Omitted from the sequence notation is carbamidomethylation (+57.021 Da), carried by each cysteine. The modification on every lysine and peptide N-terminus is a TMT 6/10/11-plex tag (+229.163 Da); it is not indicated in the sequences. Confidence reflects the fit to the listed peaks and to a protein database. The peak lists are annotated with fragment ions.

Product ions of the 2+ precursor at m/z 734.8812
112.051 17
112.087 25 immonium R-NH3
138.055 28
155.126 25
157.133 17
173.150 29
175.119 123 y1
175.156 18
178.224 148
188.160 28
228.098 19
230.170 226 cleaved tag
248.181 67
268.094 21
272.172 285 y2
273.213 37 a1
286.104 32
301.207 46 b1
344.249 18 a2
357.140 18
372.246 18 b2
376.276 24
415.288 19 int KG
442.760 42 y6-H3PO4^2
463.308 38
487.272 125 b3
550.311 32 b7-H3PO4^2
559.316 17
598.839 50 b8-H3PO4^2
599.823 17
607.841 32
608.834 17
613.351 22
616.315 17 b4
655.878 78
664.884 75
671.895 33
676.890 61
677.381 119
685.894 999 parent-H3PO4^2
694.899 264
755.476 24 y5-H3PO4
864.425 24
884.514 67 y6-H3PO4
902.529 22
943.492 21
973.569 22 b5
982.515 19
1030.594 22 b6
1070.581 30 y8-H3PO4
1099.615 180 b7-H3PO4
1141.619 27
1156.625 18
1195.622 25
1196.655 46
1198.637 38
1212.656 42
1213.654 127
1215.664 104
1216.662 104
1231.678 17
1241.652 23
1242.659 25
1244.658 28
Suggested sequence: AADEKGS(+79.97)PR (almost certain, 99%)
Chemical formula: C53[13C]8H104N15[15N]2O22P
Precursor mass error: -0.7 ppm
Share of listed intensity explained: 55%
Protein: Splicing regulatory glutamine/lysine-rich protein 1 (Srek1, Q8BZX4)
Organism: Mus musculus

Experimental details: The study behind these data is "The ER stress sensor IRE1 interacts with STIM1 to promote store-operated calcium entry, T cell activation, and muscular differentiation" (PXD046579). Species of origin: Mus musculus. Phosphoproteomic comparison of IRE1 knockout mouse embryonic fibroblasts with knockout cells re-expressing HA-tagged IRE1, grown in 25 mM glucose medium. Biological replicates of both genotypes were TMT-labelled, pooled and analysed in a single multiplexed run after phosphopeptide enrichment. Conditions of this sample: strain: mouse embryonic fibroblasts; material: cells; medium: 25 mM glucose medium; extract: Fe-NTA phosphopeptide enrichment; mixed genotypes: IRE1 knockout and IRE1 knockout with IRE1-HA re-expression. Proteins were cut into peptides with trypsin. Spectra were acquired by HCD fragmentation; the instrument was Orbitrap Fusion Lumos.